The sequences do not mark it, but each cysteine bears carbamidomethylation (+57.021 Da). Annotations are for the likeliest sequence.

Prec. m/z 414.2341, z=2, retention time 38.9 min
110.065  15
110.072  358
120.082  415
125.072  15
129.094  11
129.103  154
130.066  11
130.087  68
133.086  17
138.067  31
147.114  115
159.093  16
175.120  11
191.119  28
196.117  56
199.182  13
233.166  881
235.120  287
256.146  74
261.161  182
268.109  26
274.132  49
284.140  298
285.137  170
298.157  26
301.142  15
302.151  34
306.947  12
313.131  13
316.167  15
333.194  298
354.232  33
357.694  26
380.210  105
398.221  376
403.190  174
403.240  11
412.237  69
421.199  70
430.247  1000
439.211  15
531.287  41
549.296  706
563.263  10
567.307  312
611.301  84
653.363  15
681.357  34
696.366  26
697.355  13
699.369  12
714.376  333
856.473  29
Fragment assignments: 147.11 = y1+ +K | 333.19 = y2+ +W | 430.25 = y3+ +P | 567.31 = y4+ +H | 714.38 = y5+ +F | 357.69 = y5++ | 261.16 = b2+ +IF | 398.22 = b3+ +H | 681.36 = b5+ +PW | 129.10 = y1-H2O+ | 130.09 = y1-NH3+ | 316.17 = y2-NH3+ | 412.24 = y3-H2O+ | 549.30 = y4-H2O+ | 697.36 = y5-NH3+ | 380.21 = b3-H2O+ | 233.17 = a2+ | 653.36 = a5+ | 235.12 = HP internal | 256.15 = PW-CO internal | 284.14 = PW internal | 285.14 = FH internal | 421.20 = HPW internal | 110.07 = imm. H | 120.08 = imm. F | 159.09 = imm. W
Leading candidate: IFHPWK
Estimated probability: 99%
Calculated monoisotopic mass: 826.4490 Da | Explained intensity: 89% | Source protein: Protein Aster-B (GRAMD1B, Q3KR37) | Residues: 412-417

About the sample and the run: The sample analysed here came from Homo sapiens. The fragmentation method was HCD.